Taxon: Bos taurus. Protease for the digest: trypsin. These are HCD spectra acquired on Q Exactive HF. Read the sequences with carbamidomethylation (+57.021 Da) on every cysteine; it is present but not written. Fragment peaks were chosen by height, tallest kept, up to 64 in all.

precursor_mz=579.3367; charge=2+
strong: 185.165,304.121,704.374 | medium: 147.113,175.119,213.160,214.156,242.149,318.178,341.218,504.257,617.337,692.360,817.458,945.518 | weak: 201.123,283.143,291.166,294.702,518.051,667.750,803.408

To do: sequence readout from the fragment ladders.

Precursor: m/z 579.3367; charge: 2+; neutral mass: 1156.659 Da.

Beginning at water plus a proton (19.018), read the y ions from the C-terminus:
y1 147.113: +128.095 = K
y3 318.178: +171.065 = a gap consistent with G + N
y4 504.257: +186.079 = W
y5 617.337: +113.080 = L/I
y6 704.374: +87.037 = S
y7 817.458: +113.084 = L/I
y8 945.518: +128.060 = Q
From: last y ion; to: whole peptide (MH+); difference: 212.15 = a gap consistent with L/I + V

The b ions, taken from the N-terminus, build up from a proton (1.007):
b2 213.160: +212.153 = a gap consistent with L/I + V
b3 341.218: +128.058 = Q

That gives (212.153 Da)QLSLW(171.065 Da)K; these steps do not settle the rest. L is written for L/I.

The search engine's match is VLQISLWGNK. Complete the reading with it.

212.153 = VL (calculated 212.152)
171.065 = GN (calculated 171.064)
Whole peptide: calculated 1156.660 Da, measured 1156.659.

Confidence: firm, 99%
Peak annotations: 147.11 = y1 | 185.17 = a2 | 201.12 = IS internal | 213.16 = b2 | 214.16 = LQ-CO internal | 242.15 = LQ internal | 318.18 = y3 | 341.22 = b3 | 504.26 = y4 | 617.34 = y5 | 704.37 = y6 | 817.46 = y7 | 945.52 = y8